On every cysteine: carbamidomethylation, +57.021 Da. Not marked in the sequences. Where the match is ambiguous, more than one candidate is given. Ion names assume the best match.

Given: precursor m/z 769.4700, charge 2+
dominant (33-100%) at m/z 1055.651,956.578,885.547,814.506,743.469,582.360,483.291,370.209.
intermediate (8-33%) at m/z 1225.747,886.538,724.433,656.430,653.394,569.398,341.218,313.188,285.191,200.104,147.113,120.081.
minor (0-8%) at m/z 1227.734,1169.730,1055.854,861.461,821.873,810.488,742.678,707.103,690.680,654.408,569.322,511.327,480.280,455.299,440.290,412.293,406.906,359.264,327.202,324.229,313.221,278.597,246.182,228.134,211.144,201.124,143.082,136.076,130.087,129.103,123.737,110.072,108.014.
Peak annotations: {"y_1-18": 129.103, "y_1-17": 130.087, "b_1": 143.082, "y_1": 147.113, "b_2": 200.104, "internal PL": 211.144, "internal GIG": 228.134, "y_2": 246.182, "a_3": 285.191, "b_3": 313.188, "internal PLL": 324.229, "internal GIGL": 341.218, "y_3": 359.264, "b_4": 370.209, "a_5": 455.299, "b_5": 483.291, "y_5": 569.398, "b_6": 582.360, "b_7": 653.394, "y_6": 656.430, "b_8": 724.433, "y_7": 743.469, "y_8": 814.506, "y_9": 885.547, "y_10": 956.578, "y_11": 1055.651, "y_13": 1225.747}
Sequence: [Carbamyl]-VGIGLVAAASSPLLVK [confident]
Modifications: carbamylation on the N-terminus; Molecular formula: C70H124N18O20; Calculated mass: 1536.9239 Da; Matched intensity: 83%; Bond coverage: 14 of 15; Protein's organism: Homo sapiens; Residues whose order the peaks leave open: P12-L13

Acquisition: Organism(s): Homo sapiens. The protein sample was treated with trypsin for digestion. Fragmentation = HCD.